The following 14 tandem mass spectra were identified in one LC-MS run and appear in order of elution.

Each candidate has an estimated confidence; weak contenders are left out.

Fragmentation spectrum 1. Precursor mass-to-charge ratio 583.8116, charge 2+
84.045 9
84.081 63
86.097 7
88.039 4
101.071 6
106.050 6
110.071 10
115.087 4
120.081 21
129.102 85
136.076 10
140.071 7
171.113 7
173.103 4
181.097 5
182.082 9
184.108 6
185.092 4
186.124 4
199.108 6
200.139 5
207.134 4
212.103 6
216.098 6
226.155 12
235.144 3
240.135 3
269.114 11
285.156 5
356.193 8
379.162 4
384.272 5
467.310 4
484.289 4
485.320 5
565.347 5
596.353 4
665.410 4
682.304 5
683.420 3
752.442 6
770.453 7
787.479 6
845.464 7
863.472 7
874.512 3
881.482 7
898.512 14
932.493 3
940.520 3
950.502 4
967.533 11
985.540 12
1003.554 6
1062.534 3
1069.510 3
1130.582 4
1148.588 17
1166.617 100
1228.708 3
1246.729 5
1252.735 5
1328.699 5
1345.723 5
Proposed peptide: RVKTPTSQSY (confidence 0.99)
Theoretical neutral mass: 1165.6091 Da | Mass error: -0.4 ppm | Cleavages seen: 6 of 9 | From protein: Zinc finger protein 281 (ZNF281, Q9Y2X9) | Protein's organism: Homo sapiens
Interpreted peaks: 1166.617 -> prec | 84.081 -> imm K-NH3 | 898.512 -> b8 | 985.540 -> b9 | 269.114 -> y2 | 967.533 -> b9-H2O | 136.076 -> imm Y | 84.045 -> imm Q-NH3 | 182.082 -> y1 | 770.453 -> b7 | 881.482 -> b8-NH3 | 752.442 -> b7-H2O | 101.071 -> imm Q | 485.320 -> b4 | 682.304 -> y6 | 565.347 -> b5-NH3 | 384.272 -> b3 | 467.310 -> b4-H2O | 665.410 -> b6-H2O | 379.162 -> y3-H2O | 683.420 -> b6

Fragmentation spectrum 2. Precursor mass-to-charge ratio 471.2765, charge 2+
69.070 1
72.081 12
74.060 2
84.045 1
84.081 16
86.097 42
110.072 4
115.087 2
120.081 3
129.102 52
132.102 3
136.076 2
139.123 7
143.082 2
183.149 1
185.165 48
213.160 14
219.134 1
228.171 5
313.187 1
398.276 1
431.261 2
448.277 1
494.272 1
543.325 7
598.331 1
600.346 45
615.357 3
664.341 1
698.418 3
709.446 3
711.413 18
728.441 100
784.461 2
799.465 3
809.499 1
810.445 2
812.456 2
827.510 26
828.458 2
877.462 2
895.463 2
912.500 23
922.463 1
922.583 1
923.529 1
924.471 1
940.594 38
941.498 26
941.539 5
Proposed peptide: AATHLTSKL (confidence 0.90)
Theoretical neutral mass: 940.5342 Da | Mass error: +4.5 ppm | Cleavages seen: 4 of 8 | From protein: DCC-interacting protein 13-alpha (APPL1, Q9UKG1) | Protein's organism: Homo sapiens
Interpreted peaks: 86.097 -> imm L/I | 84.081 -> imm K-NH3 | 941.539 -> prec | 110.072 -> imm H | 132.102 -> y1 | 698.418 -> y6 | 799.465 -> y7 | 74.060 -> imm T | 810.445 -> b8 | 115.087 -> a2 | 143.082 -> b2 | 494.272 -> b5 | 448.277 -> y4 | 664.341 -> b7-H2O
Likely co-fragmented peptide: IVKGPRGTL [z=2] - 213.160 -> b2 | 398.276 -> b4 | 543.325 -> y5 | 600.346 -> y6 | 728.441 -> y7 | 809.499 -> b8 | 827.510 -> y8

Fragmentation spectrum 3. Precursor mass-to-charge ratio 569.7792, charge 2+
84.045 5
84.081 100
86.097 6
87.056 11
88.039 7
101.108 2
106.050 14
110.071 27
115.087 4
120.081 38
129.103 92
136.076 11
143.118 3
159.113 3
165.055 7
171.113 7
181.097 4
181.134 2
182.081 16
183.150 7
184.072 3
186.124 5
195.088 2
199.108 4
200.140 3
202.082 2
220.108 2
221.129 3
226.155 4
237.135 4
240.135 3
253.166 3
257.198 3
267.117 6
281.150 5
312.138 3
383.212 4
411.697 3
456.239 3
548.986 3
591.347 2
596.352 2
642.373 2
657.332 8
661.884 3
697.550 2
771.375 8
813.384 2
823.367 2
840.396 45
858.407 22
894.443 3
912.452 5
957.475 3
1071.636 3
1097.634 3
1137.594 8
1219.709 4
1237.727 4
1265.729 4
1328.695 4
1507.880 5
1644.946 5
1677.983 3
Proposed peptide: AARGATENSVY (confidence 0.90)
Theoretical neutral mass: 1137.5415 Da | Mass error: +2.1 ppm | Cleavages seen: 4 of 10 | From protein: Eukaryotic translation initiation factor 2-alpha kinase 3 (EIF2AK3, Q9NZJ5) | Protein's organism: Homo sapiens
Interpreted peaks: 840.396 -> b9-H2O | 858.407 -> b9 | 182.081 -> y1 | 136.076 -> imm Y | 87.056 -> imm N | 771.375 -> b8 | 657.332 -> b7 | 84.045 -> imm E-H2O | 281.150 -> y2 | 115.087 -> a2 | 957.475 -> b10

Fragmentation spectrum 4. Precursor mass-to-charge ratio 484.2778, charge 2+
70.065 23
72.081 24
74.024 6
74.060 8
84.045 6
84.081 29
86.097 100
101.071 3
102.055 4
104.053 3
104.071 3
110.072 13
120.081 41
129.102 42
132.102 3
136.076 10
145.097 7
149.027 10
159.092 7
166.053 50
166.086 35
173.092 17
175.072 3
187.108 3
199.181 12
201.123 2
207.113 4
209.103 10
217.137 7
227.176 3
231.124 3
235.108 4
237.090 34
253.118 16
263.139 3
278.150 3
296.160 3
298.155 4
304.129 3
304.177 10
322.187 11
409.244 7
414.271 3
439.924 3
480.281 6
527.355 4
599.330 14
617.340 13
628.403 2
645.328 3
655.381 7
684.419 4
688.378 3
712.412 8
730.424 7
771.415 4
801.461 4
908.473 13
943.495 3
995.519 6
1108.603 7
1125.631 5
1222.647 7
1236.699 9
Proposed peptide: TAKLLTSSF (confidence 0.99)
Theoretical neutral mass: 966.5386 Da | Mass error: +2.5 ppm | Cleavages seen: 6 of 8 | From protein: Protein NLRC5 (NLRC5, Q86WI3) | Protein's organism: Homo sapiens
Interpreted peaks: 86.097 -> imm L/I | 120.081 -> imm F | 166.086 -> y1 | 84.081 -> imm K-NH3 | 173.092 -> b2 | 253.118 -> y2 | 74.060 -> a1 | 145.097 -> a2 | 235.108 -> y2-H2O | 527.355 -> b5 | 414.271 -> b4 | 628.403 -> b6

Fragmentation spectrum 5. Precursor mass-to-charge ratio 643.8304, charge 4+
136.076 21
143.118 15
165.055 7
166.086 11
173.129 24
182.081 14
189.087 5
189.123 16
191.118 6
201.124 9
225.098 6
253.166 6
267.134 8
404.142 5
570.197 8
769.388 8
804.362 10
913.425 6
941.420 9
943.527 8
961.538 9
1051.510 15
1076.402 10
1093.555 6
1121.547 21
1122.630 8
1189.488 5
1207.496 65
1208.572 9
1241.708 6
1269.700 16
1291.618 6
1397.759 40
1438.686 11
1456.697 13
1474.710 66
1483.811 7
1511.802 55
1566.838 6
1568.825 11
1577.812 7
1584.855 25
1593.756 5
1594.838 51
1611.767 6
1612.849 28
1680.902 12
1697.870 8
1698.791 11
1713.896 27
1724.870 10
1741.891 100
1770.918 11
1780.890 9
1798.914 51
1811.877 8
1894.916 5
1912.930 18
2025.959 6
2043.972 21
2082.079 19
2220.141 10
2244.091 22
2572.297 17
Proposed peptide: KSISLMTISHPGLDNSRPFHSTF (confidence 0.99)
Theoretical neutral mass: 2571.2904 Da | Mass error: +0.8 ppm | Cleavages seen: 11 of 22 | From protein: A-kinase anchor protein 13 (AKAP13, Q12802) | Protein's organism: Homo sapiens
Interpreted peaks: 1474.710 -> y13 | 1594.838 -> b15 | 2244.091 -> y20 | 2043.972 -> y18 | 2082.079 -> b19 | 1912.930 -> y17 | 2572.297 -> prec | 1456.697 -> y13-H2O | 166.086 -> y1 | 1698.791 -> y15 | 961.538 -> b9 | 267.134 -> y2 | 943.527 -> b9-H2O | 1811.877 -> y16 | 769.388 -> b21 3+ | 1577.812 -> b15-NH3 | 1566.838 -> a15 | 2025.959 -> y18-H2O | 1611.767 -> y14 | 1894.916 -> y17-H2O | 1593.756 -> y14-H2O

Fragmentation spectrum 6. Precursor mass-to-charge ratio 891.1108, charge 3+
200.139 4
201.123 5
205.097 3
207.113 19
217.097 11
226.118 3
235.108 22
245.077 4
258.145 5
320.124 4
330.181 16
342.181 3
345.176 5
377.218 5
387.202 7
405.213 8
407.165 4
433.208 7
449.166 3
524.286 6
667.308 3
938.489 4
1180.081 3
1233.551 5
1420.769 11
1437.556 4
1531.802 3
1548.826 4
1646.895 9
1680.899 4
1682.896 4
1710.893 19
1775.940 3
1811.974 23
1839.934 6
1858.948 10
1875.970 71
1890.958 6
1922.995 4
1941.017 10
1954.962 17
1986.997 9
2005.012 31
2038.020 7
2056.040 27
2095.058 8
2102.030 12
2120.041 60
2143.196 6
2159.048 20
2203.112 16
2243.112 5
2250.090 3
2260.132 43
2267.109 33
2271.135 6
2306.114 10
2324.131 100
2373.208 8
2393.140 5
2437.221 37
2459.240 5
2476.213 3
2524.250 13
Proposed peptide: FSLGFDEPTEQPVRKNKM(+15.99)ASNIF (confidence 0.90)
Theoretical neutral mass: 2670.3112 Da | Mass error: -0.2 ppm | Cleavages seen: 10 of 22 | From protein: Jupiter microtubule associated homolog 1 (JPT1, Q9UK76) | Protein's organism: Homo sapiens
Interpreted peaks: 2324.131 -> y20 | 1875.970 -> y16 | 2120.041 -> y18 | 2260.132 -> y20-CH4SO | 2437.221 -> y21 | 2267.109 -> y19 | 2005.012 -> y17 | 2056.040 -> y18-CH4SO | 1811.974 -> y16-CH4SO | 235.108 -> b2 | 207.113 -> a2 | 330.181 -> b3-H2O | 2203.112 -> y19-CH4SO | 2524.250 -> y22 | 2102.030 -> y18-H2O | 217.097 -> b2-H2O | 1420.769 -> y12 | 2306.114 -> y20-H2O | 1941.017 -> y17-CH4SO | 1858.948 -> y16-NH3 | 1986.997 -> y17-H2O | 2373.208 -> y21-CH4SO | 405.213 -> b4 | 433.208 -> int(LGFD) | 387.202 -> b4-H2O | 258.145 -> int(SLG) | 377.218 -> a4 | 1233.551 -> b11-H2O | 2393.140 -> b21 | 201.123 -> int(SL) | 245.077 -> int(DE) | 320.124 -> int(GFD) | 1548.826 -> y13 | 938.489 -> y16 2+ | 226.118 -> int(QP) | 2250.090 -> y19-NH3 | 205.097 -> int(GF) | 449.166 -> int(GFDE) | 1531.802 -> y13-NH3 | 667.308 -> b6

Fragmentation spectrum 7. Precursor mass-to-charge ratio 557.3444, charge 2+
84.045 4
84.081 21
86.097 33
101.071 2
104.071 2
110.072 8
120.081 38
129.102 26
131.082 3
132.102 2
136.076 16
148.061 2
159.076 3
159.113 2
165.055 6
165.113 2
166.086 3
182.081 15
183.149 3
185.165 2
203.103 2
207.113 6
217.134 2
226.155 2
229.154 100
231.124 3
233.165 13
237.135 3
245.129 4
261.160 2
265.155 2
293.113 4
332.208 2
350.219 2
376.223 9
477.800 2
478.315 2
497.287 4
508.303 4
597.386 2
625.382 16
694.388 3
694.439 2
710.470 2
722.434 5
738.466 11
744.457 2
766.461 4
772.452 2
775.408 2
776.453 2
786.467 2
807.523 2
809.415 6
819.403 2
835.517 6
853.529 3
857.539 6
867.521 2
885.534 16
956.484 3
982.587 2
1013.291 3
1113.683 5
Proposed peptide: FIKHVLFPL (confidence 0.99)
Theoretical neutral mass: 1112.6746 Da | Mass error: -0.3 ppm | Cleavages seen: 5 of 8 | From protein: Tyrosine--tRNA ligase, cytoplasmic (YARS1, P54577) | Protein's organism: Homo sapiens
Interpreted peaks: 229.154 -> y2 | 120.081 -> imm F | 86.097 -> imm L/I | 84.081 -> imm K-NH3 | 885.534 -> b7 | 625.382 -> b5 | 233.165 -> a2 | 738.466 -> b6 | 376.223 -> y3 | 110.072 -> imm H | 857.539 -> a7 | 1113.683 -> prec | 497.287 -> int(HVLF) | 245.129 -> int(FP) | 508.303 -> b4-H2O | 237.135 -> int(HV) | 853.529 -> y7 | 261.160 -> b2 | 982.587 -> b8 | 217.134 -> int(FP-CO) | 478.315 -> int(IKHV) | 710.470 -> a6 | 350.219 -> int(HVL) | 867.521 -> b7-H2O | 597.386 -> a5 | 132.102 -> y1

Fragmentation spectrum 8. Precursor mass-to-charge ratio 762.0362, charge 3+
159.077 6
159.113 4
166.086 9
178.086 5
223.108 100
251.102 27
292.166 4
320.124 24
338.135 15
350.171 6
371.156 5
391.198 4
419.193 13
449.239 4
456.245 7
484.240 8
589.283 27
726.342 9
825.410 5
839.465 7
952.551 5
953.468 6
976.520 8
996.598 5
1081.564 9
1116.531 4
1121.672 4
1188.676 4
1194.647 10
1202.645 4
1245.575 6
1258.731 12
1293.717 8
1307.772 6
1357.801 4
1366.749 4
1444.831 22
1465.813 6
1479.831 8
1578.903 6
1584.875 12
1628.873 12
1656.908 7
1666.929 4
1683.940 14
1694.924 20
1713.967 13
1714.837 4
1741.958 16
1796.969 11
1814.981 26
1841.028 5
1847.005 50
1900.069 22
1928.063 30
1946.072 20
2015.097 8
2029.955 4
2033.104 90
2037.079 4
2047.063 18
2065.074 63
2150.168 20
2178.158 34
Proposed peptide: SAFDPLKNQDEINKNVM(+15.99)SAF (confidence 0.90)
Theoretical neutral mass: 2283.0841 Da | Mass error: +1.1 ppm | Cleavages seen: 5 of 19 | From protein: Protein TFG (TFG, Q92734) | Protein's organism: Homo sapiens
Interpreted peaks: 166.086 -> y1 | 1245.575 -> b11 | 159.077 -> b2 | 1714.837 -> b15 | 1116.531 -> b10 | 2029.955 -> b18-H2O
Likely co-fragmented peptide: SYSVYVYKVLKQVHPDTGIS [z=3] - 251.102 -> b2 | 338.135 -> b3 | 589.283 -> y6 | 726.342 -> y7 | 825.410 -> y8 | 953.468 -> y9 | 1081.564 -> y10 | 1194.647 -> y11 | 1202.645 -> b10 | 1293.717 -> y12 | 1584.875 -> y14 | 1683.940 -> y15 | 1694.924 -> b14 | 1847.005 -> y16 | 1946.072 -> y17 | 2033.104 -> y18 | 2065.074 -> b18 | 2178.158 -> b19

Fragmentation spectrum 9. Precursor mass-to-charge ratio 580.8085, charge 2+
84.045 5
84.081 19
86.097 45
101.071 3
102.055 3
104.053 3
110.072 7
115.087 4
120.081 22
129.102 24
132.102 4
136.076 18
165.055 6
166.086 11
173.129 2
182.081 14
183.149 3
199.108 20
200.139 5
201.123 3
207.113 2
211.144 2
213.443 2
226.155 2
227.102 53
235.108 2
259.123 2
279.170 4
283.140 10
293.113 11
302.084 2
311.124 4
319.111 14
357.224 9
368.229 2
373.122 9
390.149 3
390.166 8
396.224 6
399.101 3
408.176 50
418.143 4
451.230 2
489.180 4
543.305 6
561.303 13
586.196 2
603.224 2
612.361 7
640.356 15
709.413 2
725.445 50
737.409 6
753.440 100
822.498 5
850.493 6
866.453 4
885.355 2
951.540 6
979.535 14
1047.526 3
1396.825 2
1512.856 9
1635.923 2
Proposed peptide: ISRWPLPEY (confidence 0.99)
Theoretical neutral mass: 1159.6026 Da | Mass error: -0.1 ppm | Cleavages seen: 8 of 8 | From protein: F-box/WD repeat-containing protein 2 (FBXW2, Q9UKT8) | Protein's organism: Homo sapiens
Interpreted peaks: 753.440 -> b6 | 227.102 -> int(PE) | 408.176 -> y3 | 725.445 -> a6 | 86.097 -> imm L/I | 199.108 -> int(PE-CO) | 136.076 -> imm Y | 640.356 -> b5 | 979.535 -> b8 | 182.081 -> y1 | 293.113 -> y2-H2O | 357.224 -> b3 | 390.166 -> y3-H2O | 612.361 -> a5 | 543.305 -> b4 | 951.540 -> a8 | 850.493 -> b7 | 84.045 -> imm E-H2O | 822.498 -> a7 | 311.124 -> y2 | 1047.526 -> y8 | 183.149 -> int(PL-CO) | 201.123 -> b2 | 102.055 -> imm E | 173.129 -> a2 | 211.144 -> int(PL)

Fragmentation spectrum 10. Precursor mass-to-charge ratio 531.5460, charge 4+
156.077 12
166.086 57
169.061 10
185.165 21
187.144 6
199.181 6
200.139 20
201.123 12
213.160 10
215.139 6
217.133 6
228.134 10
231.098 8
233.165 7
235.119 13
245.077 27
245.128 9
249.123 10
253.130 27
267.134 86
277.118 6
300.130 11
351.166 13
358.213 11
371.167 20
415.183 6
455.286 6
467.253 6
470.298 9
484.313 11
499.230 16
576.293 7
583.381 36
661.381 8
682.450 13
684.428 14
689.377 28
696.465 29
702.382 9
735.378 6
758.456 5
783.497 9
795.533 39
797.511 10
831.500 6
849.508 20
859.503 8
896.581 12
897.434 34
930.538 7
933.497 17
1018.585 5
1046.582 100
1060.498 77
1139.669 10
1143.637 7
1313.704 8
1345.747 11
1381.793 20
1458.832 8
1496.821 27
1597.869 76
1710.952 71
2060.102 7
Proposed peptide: ANNILTDELFKRTIQLPH (confidence 0.90)
Theoretical neutral mass: 2122.1535 Da | Mass error: +0.7 ppm | Cleavages seen: 8 of 17 | From protein: Toll-like receptor 10 (TLR10, Q9BXR5) | Protein's organism: Homo sapiens
Interpreted peaks: 1597.869 -> y13 | 1710.952 -> y14 | 1496.821 -> y12 | 253.130 -> y2 | 1381.793 -> y11 | 235.119 -> y2-H2O | 156.077 -> y1 | 300.130 -> b3 | 169.061 -> b2-NH3 | 1139.669 -> y9

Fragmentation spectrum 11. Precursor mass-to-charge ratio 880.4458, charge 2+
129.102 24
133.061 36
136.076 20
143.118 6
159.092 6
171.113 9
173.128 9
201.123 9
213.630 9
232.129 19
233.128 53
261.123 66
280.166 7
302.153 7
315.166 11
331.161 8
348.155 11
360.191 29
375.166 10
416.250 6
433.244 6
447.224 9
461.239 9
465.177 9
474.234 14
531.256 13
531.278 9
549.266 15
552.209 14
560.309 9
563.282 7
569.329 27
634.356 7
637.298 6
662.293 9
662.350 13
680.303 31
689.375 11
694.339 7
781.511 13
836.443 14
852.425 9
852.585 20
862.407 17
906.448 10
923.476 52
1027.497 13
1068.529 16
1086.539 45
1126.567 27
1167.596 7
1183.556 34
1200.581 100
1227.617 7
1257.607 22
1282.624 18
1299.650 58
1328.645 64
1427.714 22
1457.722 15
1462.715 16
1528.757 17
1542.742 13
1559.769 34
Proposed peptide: LSPYVNYSFRVMAVN (confidence 0.99)
Theoretical neutral mass: 1758.8763 Da | Mass error: +0.4 ppm | Cleavages seen: 12 of 14 | From protein: Neuronal cell adhesion molecule (NRCAM, Q92823) | Protein's organism: Homo sapiens
Interpreted peaks: 1200.581 -> y10 | 261.123 -> int(PY) | 1299.650 -> y11 | 233.128 -> int(PY-CO) | 923.476 -> y8 | 1086.539 -> y9 | 133.061 -> y1 | 1559.769 -> y13 | 1183.556 -> y10-NH3 | 360.191 -> int(PYV) | 136.076 -> imm Y | 232.129 -> y2 | 1282.624 -> y11-NH3 | 1528.757 -> b13 | 1068.529 -> y9-H2O | 1462.715 -> y12 | 1457.722 -> b12 | 474.234 -> int(PYVN) | 836.443 -> y7 | 1542.742 -> y13-NH3 | 689.375 -> y6 | 348.155 -> int(SPY) | 201.123 -> b2 | 171.113 -> int(AV) | 560.309 -> b5 | 173.128 -> a2 | 461.239 -> b4 | 447.224 -> int(SPYV) | 1227.617 -> b10 | 280.166 -> b3-H2O | 302.153 -> int(VMA) | 143.118 -> int(AV-CO) | 637.298 -> int(PYVNY) | 433.244 -> a4

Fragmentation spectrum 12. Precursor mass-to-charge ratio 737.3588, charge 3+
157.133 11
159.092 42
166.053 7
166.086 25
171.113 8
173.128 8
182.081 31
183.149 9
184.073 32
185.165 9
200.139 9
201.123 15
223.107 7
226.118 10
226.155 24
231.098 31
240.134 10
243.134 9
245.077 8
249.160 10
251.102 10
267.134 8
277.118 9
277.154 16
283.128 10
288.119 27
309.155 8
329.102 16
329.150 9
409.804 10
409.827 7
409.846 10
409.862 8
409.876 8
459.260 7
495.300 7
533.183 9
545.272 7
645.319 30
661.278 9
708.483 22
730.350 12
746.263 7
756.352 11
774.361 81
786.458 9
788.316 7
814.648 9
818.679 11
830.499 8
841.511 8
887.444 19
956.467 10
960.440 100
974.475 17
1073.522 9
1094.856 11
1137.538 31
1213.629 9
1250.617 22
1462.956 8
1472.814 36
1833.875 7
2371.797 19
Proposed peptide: SSDDQKIISYLWEKTQGPD (confidence 0.99)
Theoretical neutral mass: 2209.0539 Da | Mass error: +0.3 ppm | Cleavages seen: 10 of 18 | From protein: Dyslexia-associated protein KIAA0319-like protein (KIAA0319L, Q8IZA0) | Protein's organism: Homo sapiens
Interpreted peaks: 960.440 -> y8 | 774.361 -> b7 | 159.092 -> imm W | 1137.538 -> b10 | 231.098 -> y2 | 645.319 -> y6 | 288.119 -> y3 | 1250.617 -> b11 | 887.444 -> b8 | 974.475 -> b9 | 277.154 -> int(YL) | 201.123 -> int(IS) | 756.352 -> b7-H2O | 249.160 -> int(YL-CO) | 251.102 -> int(SY) | 956.467 -> b9-H2O | 1073.522 -> y9 | 533.183 -> b5 | 661.278 -> b6 | 173.128 -> int(IS-CO) | 223.107 -> int(SY-CO) | 545.272 -> int(WEKT)

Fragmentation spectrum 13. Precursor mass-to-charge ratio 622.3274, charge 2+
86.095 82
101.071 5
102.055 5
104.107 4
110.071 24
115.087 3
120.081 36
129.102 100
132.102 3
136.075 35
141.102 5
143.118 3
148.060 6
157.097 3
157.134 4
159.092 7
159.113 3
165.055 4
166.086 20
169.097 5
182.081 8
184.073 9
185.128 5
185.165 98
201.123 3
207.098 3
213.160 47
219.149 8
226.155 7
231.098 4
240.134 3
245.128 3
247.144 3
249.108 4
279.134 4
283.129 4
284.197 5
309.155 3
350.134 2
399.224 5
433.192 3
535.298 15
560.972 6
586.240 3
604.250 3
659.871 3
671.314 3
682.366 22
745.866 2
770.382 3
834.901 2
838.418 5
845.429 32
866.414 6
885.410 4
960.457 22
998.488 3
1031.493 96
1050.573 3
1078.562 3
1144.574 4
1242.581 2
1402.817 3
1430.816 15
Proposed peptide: VIADYFGRGVF (confidence 0.99)
Theoretical neutral mass: 1242.6397 Da | Mass error: +0.4 ppm | Cleavages seen: 7 of 10 | From protein: Vacuolar protein sorting-associated protein 11 homolog (VPS11, Q9H270) | Protein's organism: Homo sapiens
Interpreted peaks: 129.102 -> int(GV-CO) | 185.165 -> a2 | 1031.493 -> y9 | 86.095 -> imm L/I | 213.160 -> b2 | 120.081 -> imm F | 136.075 -> imm Y | 845.429 -> y7 | 960.457 -> y8 | 682.366 -> y6 | 166.086 -> y1 | 535.298 -> y5 | 185.128 -> int(IA) | 284.197 -> b3 | 399.224 -> b4 | 157.134 -> int(IA-CO) | 1144.574 -> y10 | 1078.562 -> b10 | 157.097 -> int(GV) | 1050.573 -> a10 | 350.134 -> int(ADY)
Likely co-fragmented peptide: FVIDVGYERF [z=2] - 247.144 -> b2 | 671.314 -> y5 | 770.382 -> y6 | 885.410 -> y7 | 998.488 -> y8

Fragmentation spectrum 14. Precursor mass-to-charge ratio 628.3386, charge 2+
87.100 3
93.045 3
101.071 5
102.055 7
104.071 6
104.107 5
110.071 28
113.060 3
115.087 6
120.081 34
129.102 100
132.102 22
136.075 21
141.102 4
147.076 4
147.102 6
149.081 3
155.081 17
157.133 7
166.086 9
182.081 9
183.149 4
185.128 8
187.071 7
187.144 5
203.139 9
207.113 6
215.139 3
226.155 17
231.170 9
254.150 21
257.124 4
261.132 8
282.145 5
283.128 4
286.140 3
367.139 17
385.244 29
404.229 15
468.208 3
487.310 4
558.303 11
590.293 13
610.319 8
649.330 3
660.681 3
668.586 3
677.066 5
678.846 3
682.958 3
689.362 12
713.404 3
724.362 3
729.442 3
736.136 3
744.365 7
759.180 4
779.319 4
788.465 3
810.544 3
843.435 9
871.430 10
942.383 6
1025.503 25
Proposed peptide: (-17.03)-QAVGEKAGFPGVL (confidence 0.99)
Theoretical neutral mass: 1254.6608 Da | Mass error: +1.4 ppm | Cleavages seen: 6 of 12 | From protein: Phosphoinositide 3-kinase regulatory subunit 5 (PIK3R5, Q8WYR1) | Protein's organism: Homo sapiens
Interpreted peaks: 120.081 -> imm F | 385.244 -> y4 | 1025.503 -> b11 | 132.102 -> y1 | 254.150 -> a3 | 155.081 -> a2 | 404.229 -> int(KAGF) | 871.430 -> b9 | 843.435 -> a9 | 231.170 -> y2 | 102.055 -> imm E | 101.071 -> imm Q | 282.145 -> b3 | 286.140 -> int(VGE) | 724.362 -> b8 | 788.465 -> y8 | 468.208 -> b5 | 649.330 -> b7-H2O

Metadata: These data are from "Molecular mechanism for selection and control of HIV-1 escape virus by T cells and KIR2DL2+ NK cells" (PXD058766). The study's record names Homo sapiens and Human immunodeficiency virus 1. The spectra come from peptides that were not subjected to protease digestion. The instrument in this experiment was Q Exactive HF.